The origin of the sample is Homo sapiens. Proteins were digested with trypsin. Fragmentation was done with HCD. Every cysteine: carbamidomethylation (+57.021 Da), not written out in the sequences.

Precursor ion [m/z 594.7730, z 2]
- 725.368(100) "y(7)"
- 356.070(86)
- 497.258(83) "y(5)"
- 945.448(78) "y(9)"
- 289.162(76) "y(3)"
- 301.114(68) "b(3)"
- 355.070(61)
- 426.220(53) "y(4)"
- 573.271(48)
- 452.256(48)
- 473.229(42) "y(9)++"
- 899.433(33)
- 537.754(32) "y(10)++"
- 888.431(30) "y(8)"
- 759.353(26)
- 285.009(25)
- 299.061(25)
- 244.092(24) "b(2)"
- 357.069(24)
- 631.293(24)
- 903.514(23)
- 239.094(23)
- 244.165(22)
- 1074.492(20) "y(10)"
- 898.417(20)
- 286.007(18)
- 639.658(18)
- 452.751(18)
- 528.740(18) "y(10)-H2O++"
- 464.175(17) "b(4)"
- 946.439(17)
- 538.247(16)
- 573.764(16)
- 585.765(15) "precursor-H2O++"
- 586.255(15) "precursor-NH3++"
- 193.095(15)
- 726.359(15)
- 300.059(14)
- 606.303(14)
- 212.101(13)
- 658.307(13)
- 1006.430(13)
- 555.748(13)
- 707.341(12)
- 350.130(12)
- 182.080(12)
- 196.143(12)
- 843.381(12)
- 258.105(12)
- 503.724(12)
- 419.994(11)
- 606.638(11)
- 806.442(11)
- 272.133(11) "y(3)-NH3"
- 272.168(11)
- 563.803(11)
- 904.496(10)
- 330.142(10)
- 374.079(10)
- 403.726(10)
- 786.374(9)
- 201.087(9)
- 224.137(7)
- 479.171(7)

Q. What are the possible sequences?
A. [Carbamyl]-AEGYEVAHGGR (prob. 99%)